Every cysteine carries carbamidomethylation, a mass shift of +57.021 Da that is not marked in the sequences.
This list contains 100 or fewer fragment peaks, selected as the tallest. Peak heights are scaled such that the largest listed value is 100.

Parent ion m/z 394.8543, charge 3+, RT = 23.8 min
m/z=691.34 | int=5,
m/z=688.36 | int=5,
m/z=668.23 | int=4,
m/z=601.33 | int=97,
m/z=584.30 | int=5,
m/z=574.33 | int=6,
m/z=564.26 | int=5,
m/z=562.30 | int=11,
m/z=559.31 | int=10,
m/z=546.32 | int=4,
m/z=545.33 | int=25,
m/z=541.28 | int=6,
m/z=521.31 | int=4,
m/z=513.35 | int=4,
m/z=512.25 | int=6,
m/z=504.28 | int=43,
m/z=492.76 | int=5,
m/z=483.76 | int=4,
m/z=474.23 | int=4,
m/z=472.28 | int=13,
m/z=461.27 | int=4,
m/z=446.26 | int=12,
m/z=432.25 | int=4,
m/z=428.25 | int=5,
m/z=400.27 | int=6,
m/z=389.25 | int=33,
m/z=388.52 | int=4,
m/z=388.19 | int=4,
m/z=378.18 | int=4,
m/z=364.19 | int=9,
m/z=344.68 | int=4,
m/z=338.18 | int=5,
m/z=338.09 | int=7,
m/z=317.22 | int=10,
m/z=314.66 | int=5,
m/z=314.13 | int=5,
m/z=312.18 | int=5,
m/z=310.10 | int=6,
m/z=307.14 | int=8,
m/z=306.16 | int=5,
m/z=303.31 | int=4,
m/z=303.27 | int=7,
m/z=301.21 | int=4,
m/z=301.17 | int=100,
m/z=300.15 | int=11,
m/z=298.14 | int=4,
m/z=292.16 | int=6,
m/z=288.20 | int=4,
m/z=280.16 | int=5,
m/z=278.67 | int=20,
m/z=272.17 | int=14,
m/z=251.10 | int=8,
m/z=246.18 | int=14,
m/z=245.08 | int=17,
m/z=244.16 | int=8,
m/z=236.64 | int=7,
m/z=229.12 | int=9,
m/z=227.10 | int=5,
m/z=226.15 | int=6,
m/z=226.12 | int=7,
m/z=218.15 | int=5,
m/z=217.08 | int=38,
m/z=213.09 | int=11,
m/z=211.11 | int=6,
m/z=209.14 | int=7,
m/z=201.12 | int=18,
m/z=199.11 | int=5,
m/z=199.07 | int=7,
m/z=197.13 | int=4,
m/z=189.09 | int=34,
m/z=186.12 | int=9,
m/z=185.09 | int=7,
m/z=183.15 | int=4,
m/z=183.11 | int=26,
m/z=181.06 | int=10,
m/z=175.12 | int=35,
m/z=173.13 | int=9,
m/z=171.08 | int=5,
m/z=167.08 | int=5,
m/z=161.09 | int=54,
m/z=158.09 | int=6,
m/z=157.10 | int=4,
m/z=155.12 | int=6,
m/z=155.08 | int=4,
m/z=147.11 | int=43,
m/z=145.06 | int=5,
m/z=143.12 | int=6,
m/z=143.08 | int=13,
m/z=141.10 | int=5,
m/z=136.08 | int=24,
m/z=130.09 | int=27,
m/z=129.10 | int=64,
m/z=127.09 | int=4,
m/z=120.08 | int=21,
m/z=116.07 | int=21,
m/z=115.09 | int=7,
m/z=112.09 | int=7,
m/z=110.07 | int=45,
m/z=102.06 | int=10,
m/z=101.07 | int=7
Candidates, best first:
#1 TLEKEEM(+15.99)MR: favoured
#2 TLEKEEMM(+15.99)R: outside chance
Same sequence; the site is what is uncertain.
Neutral mass: 1181.541 Da
Fragment matches, assuming the first: y1 (175.12) | y2 (306.16) | y3²⁺ (227.10) | b4 (472.28) | b4²⁺ (236.64) | b5²⁺ (301.17) | y1-NH3 (158.09) | b2-H2O (197.13) | b5-NH3 (584.30) | b5-H2O²⁺ (292.16) | imm(E) (102.06) | imm(R-NH3) (112.09)

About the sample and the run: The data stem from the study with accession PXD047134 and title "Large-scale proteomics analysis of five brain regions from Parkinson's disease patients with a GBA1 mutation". In terms of species, the sample is from Homo sapiens. Sample details: material: brain tissue; clinical group: idiopathic Parkinson's disease. Cleaved with trypsin. MS2 spectra: HCD, acquired on Q Exactive HF.